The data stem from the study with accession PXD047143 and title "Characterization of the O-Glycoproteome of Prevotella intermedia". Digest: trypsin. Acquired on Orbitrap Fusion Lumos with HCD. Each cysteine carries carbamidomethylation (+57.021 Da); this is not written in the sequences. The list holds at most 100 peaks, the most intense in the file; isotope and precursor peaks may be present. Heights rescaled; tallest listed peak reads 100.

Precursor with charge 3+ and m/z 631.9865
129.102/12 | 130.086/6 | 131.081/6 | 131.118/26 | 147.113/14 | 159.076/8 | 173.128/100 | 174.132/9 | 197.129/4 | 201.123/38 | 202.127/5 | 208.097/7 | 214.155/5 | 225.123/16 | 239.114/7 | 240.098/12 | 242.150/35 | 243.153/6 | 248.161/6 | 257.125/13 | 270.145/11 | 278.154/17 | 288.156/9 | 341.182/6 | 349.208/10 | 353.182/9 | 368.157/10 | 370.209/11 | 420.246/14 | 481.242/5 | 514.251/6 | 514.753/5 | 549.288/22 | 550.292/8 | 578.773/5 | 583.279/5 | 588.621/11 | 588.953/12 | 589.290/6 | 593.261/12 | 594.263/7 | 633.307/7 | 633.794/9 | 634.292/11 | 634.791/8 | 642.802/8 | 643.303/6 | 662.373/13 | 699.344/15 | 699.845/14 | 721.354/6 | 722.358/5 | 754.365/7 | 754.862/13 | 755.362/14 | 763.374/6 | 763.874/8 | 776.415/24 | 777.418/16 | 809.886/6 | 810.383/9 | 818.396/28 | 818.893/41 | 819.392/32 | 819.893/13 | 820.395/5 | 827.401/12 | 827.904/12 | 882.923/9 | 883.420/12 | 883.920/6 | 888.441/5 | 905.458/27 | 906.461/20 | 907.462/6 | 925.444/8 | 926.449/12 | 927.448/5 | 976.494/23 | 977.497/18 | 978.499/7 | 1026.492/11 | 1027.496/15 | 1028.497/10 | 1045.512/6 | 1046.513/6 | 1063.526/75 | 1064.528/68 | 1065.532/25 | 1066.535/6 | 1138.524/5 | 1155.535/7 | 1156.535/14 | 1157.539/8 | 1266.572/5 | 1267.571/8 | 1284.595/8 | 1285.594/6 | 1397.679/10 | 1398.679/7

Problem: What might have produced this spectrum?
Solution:
  LQQQLQETGFKGEEMK | 99%

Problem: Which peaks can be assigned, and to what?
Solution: 147.11 -> y1; 278.15 -> y2; 593.26 -> y5; 721.35 -> y6; 925.44 -> y8; 1026.49 -> y9; 1155.54 -> y10; 242.15 -> b2; 370.21 -> b3; 129.10 -> y1-H2O; 130.09 -> y1-NH3; 1266.57 -> y11-NH3; 633.79 -> y11-NH3^2; 754.37 -> y13-NH3^2; 818.40 -> y14-NH3^2; 225.12 -> b2-NH3; 353.18 -> b3-NH3; 481.24 -> b4-NH3; 214.16 -> a2; 243.15 -> b2 M+1; 594.26 -> y5 M+1; 634.29 -> y11-NH3^2 M+1; 634.79 -> y11-NH3^2 M+2; 722.36 -> y6 M+1; 754.86 -> y13-NH3^2 M+1; 755.36 -> y13-NH3^2 M+2; 818.89 -> y14-NH3^2 M+1; 819.39 -> y14-NH3^2 M+2; 819.89 -> y14-NH3^2 M+3

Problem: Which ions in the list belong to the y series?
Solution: y1, y2, y5, y6, y8, y9 and y10.

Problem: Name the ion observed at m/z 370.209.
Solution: m/z 370.209 = b3; the first 3 residues (LQQ), charge 1+.

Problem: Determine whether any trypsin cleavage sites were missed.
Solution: Yes; the enzyme missed 1, after K11.

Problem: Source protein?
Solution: Phosphonate ABC transporter phosphate-binding periplasmic component (CTI18_05415, A0A1P8JM30), residues 105 to 120 (shared; other genes: 5).